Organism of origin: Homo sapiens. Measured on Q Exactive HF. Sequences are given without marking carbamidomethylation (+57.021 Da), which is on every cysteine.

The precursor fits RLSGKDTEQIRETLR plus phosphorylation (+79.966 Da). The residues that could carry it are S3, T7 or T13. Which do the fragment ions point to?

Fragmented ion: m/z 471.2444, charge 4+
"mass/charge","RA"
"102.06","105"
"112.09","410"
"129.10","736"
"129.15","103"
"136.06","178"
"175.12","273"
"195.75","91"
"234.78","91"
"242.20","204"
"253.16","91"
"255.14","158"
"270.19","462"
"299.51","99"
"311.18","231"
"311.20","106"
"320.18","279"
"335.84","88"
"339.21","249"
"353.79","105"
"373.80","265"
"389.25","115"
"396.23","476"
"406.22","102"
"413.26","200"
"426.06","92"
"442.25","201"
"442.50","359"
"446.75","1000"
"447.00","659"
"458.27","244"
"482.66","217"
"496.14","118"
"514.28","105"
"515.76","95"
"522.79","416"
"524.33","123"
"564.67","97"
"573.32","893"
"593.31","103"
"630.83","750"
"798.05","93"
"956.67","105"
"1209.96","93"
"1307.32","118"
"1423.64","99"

The modification must be on S3, not on T7, to fit y9(2+) at 573.32 and y10(2+) at 630.83. Putting the modification on S3 matches y8(2+) at 522.79, y9(2+) at 573.32 and y10(2+) at 630.83; putting it on T13 does not. S3 carries the modification: RLS[+79.9663]GKDTEQIRETLR.

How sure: 0.99
Peak identities:
m/z 175.12: y1
m/z 389.25: y3
m/z 458.27: y7(2+)
m/z 522.79: y8(2+)
m/z 573.32: y9(2+)
m/z 630.83: y10(2+)
m/z 270.19: b2
m/z 514.28: y8-17(2+)
m/z 253.16: b2-17
m/z 339.21: b3-98
m/z 396.23: b4-98
m/z 524.33: b5-98
m/z 320.18: b6-98(2+)
m/z 242.20: a2
m/z 446.75: p-98(4+)
m/z 102.06: imm(E)
m/z 112.09: imm(R-17)
m/z 447.00: p-98(4+) 13C